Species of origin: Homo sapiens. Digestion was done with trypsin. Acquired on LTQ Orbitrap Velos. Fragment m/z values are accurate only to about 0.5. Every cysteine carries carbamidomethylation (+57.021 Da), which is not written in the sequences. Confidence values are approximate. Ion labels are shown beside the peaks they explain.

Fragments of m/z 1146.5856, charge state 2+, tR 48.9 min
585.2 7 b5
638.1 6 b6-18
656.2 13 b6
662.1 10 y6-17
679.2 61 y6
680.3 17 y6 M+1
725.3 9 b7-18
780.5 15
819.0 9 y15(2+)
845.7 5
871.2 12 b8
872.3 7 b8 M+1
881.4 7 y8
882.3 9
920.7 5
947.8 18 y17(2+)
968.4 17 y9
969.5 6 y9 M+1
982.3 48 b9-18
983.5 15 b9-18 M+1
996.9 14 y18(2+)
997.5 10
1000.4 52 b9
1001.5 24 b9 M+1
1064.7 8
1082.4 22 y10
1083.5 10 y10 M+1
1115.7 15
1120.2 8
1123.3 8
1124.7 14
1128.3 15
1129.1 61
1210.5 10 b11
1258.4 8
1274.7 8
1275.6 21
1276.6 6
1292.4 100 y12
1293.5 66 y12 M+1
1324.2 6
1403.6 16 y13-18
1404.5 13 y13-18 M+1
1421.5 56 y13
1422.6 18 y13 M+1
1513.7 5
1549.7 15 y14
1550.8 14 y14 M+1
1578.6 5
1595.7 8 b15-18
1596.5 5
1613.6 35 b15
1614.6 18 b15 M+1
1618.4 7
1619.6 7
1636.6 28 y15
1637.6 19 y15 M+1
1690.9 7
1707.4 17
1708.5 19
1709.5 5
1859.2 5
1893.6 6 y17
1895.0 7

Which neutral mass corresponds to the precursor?
Mass (neutral) 2291.157 Da, computed as (m/z − 1.00728) × 2.

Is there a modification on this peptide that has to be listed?
No.

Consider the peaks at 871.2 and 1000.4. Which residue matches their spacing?
The interval measures 129.2 and matches glutamate (E), residue mass 129.0.

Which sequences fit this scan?
#1 IGEVWASKEPINSTTPFNSSK (secure)

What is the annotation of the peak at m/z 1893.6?
The peak at m/z 1893.6 comes from y17, that is, the last 17 residues (WASKEPINSTTPFNSSK), charge 1+.

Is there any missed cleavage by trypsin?
Uncut after K8; total 1.

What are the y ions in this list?
y6, y8, y9, y10, y12, y13, y14, y15, y17 and y18.

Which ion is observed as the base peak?
m/z 1292.4 = y12; the last 12 residues (PINSTTPFNSSK), charge 1+.